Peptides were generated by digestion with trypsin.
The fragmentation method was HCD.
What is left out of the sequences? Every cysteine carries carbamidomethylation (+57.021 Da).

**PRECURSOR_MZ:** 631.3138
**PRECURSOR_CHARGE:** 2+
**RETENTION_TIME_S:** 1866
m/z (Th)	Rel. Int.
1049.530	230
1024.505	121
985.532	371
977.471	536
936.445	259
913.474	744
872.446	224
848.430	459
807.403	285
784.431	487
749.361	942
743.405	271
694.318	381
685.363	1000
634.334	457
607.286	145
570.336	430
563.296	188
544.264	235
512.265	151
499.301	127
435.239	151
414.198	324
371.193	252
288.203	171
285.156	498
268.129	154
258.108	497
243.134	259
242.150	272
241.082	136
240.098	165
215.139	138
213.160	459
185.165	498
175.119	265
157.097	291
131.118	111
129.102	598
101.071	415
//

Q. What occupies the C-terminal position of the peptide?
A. Arginine (R).

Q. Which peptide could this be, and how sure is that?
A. (+43.01)-IQEVDAQM(+15.99)LR [85%]

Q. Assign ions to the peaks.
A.
685.363	y(6)-CH4SO+
749.361	y(6)+
913.474	y(8)-CH4SO+
129.102	a(1)+
977.471	y(8)+
285.156	b(2)+
784.431	y(7)-CH4SO+
848.430	y(7)+
634.334	y(5)+
570.336	y(5)-CH4SO+
101.071	imm Q
414.198	b(3)+
157.097	b(1)+
175.119	y(1)+
544.264	y(9)-H2O++
563.296	y(4)+
288.203	y(2)+
268.129	b(2)-NH3+
435.239	y(3)+
499.301	y(4)-CH4SO+

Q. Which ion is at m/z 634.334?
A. Peak at m/z 634.334, assigned y(5)+: the last 5 residues (AQMLR), charge 1+.

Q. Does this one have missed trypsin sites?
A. Zero missed sites.

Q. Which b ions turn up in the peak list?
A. b1, b2 and b3.